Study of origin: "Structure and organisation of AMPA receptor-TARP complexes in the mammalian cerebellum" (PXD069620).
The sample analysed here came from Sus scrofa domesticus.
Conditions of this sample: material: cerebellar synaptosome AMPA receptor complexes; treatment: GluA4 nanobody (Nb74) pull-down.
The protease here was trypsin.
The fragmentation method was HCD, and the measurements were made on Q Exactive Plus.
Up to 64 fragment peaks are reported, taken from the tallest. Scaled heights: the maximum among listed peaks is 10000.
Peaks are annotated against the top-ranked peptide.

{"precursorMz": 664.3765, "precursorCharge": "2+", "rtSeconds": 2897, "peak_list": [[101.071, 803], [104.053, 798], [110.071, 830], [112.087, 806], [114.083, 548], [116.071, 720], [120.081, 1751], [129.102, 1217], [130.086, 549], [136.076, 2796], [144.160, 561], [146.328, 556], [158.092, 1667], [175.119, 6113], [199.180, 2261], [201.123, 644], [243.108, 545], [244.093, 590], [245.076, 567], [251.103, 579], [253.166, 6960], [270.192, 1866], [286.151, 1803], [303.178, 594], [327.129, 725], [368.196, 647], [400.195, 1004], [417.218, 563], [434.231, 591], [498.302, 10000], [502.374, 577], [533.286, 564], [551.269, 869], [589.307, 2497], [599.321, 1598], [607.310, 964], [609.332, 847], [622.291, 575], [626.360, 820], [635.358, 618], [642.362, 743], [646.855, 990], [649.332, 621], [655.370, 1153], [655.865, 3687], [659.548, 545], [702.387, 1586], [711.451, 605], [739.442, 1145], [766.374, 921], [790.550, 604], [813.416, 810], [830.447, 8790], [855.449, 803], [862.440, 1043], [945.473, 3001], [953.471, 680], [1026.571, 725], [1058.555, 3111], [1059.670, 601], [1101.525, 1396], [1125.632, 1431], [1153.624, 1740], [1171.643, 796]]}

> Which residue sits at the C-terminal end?
Arginine [R].

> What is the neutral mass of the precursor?
Result 1326.738 Da; calc: (m/z − 1.00728) × 2.

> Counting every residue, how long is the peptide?
12 residues.

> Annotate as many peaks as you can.
175.119 y1 +R; 303.178 y3 +GA; 417.218 y4 +N; 589.307 y6 +TA; 702.387 y7 +L; 830.447 y8 +Q; 945.473 y9 +D; 1058.555 y10 +L; 270.192 b2 +LR; 498.302 b4 +LD; 626.360 b5 +Q; 739.442 b6 +L; 1153.624 b11; 158.092 y1-NH3; 286.151 y3-NH3; 400.195 y4-NH3; 813.416 y8-NH3; 599.321 y11-NH3²⁺; 253.166 b2-NH3; 609.332 b5-NH3; 533.286 b10-NH3²⁺; 711.451 a6; 1125.632 a11; 655.370 prec-H2O²⁺; 655.865 prec-NH3²⁺; 243.108 int ANG; 244.093 int DQ; 101.071 immonium Q; 112.087 immonium R-NH3

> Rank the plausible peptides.
- LRLDQLTANGAR | 0.99

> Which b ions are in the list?
b2, b4, b5, b6 and b11.

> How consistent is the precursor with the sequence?
Expected m/z 664.3757; deviation +1.2 ppm.

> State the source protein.
Glial fibrillary acidic protein (GFAP, A0A4X1TIJ4), residues 121 to 132; the same sequence is also encoded elsewhere (other genes: 5).